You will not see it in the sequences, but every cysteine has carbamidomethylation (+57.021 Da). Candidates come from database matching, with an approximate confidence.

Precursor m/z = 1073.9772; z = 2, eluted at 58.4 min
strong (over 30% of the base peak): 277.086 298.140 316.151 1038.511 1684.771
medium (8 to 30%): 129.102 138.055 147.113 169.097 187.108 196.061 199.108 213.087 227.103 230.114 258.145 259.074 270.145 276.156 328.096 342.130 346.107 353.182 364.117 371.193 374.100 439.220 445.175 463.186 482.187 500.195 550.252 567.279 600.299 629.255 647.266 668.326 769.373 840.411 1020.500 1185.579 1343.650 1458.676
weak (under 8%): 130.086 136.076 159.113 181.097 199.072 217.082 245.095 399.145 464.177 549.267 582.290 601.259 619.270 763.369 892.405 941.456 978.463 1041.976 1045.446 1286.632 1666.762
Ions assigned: 129.102 (y1-H2O); 130.086 (y1-NH3); 136.076 (Imm-Y); 147.113 (y1); 159.113 (a2); 169.097 (b2-H2O); 181.097 (int PT-H2O); 187.108 (b2); 199.072 (int SE-H2O); 199.108 (int PT); 217.082 (int SE); 227.103 (int PE); 230.114 (int TQ); 245.095 (int M[+15.9949]P); 258.145 (y2-H2O); 259.074 (int EM[+15.9949]-H2O); 270.145 (int PTA); 276.156 (y2); 277.086 (int EM[+15.9949]); 298.140 (b3-H2O); 316.151 (b3); 342.130 (int PED); 346.107 (int SEM[+15.9949]-H2O); 364.117 (int SEM[+15.9949]); 371.193 (int PTAT); 439.220 (y3); 445.175 (b4-H2O); 463.186 (b4); 500.195 (int PEDGT); 549.267 (y4-H2O); 550.252 (y4-NH3); 567.279 (y4); 600.299 (int PTATTQ); 647.266 (int PEDGTF); 668.326 (y5); 769.373 (y6); 840.411 (y7); 941.456 (y8); 1020.500 (y9-H2O); 1038.511 (y9); 1041.976 (prec-CH4SO(2+)); 1045.446 (b10-CH4SO); 1185.579 (y10); 1286.632 (y11); 1343.650 (y12); 1458.676 (y13); 1666.762 (y15-H2O); 1684.771 (y15)
Possible peptides:
  VSEM[+15.9949]PEDGTFPTATTQYEK (prob. 99%)
Calculated monoisotopic mass: 2145.9412 Da | Intensity explained: 85% | Taxon: Treponema denticola | Measured neutral mass: 2145.940 Da | Order taken from the database: V1-S2, P5-E6

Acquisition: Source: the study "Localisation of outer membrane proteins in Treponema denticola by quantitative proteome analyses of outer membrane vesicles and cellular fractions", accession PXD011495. Organism: Treponema denticola ATCC 35405. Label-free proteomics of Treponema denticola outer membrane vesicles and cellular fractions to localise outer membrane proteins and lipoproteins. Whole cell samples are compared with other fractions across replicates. Experimental condition: strain: ATCC 35405. Proteins were cut into peptides with trypsin. Acquisition details: instrument Q Exactive, fragmentation HCD.